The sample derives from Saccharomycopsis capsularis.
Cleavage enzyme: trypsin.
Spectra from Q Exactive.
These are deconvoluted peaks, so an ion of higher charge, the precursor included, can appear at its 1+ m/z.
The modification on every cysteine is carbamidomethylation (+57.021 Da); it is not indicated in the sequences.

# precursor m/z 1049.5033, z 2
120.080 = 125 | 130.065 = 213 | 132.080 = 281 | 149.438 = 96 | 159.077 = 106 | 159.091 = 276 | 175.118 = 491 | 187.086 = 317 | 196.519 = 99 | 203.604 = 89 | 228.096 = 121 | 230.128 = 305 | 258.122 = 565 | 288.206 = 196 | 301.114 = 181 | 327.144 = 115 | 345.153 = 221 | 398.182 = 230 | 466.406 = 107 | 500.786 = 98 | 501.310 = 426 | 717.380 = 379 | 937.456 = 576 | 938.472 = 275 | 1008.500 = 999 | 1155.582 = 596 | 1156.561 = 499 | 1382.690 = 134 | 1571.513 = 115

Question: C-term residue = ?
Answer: Arginine (R).

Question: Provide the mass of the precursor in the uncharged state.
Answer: Using (m/z − 1.00728) × 2, the mass is 2096.992 Da.

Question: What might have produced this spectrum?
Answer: AWSADGQNLFAGYTDNVIR
How sure: very high

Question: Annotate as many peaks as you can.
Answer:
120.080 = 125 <immonium F> | 130.065 = 213 <?> | 132.080 = 281 <?> | 149.438 = 96 <?> | 159.077 = 106 <SA internal> | 159.091 = 276 <immonium W> | 175.118 = 491 <y1> | 187.086 = 317 <?> | 196.519 = 99 <?> | 203.604 = 89 <?> | 228.096 = 121 <?> | 230.128 = 305 <a2> | 258.122 = 565 <b2> | 288.206 = 196 <y2> | 301.114 = 181 <DGQ internal> | 327.144 = 115 <b3-H2O> | 345.153 = 221 <b3> | 398.182 = 230 <b4-H2O> | 466.406 = 107 <?> | 500.786 = 98 <?> | 501.310 = 426 <y4> | 717.380 = 379 <y6> | 937.456 = 576 <y8> | 938.472 = 275 <?> | 1008.500 = 999 <y9> | 1155.582 = 596 <y10> | 1156.561 = 499 <?> | 1382.690 = 134 <y12> | 1571.513 = 115 <?>

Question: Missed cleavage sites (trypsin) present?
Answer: None present.

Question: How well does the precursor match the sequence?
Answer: The error is +0.2 ppm, given a calculated m/z of 1049.5031.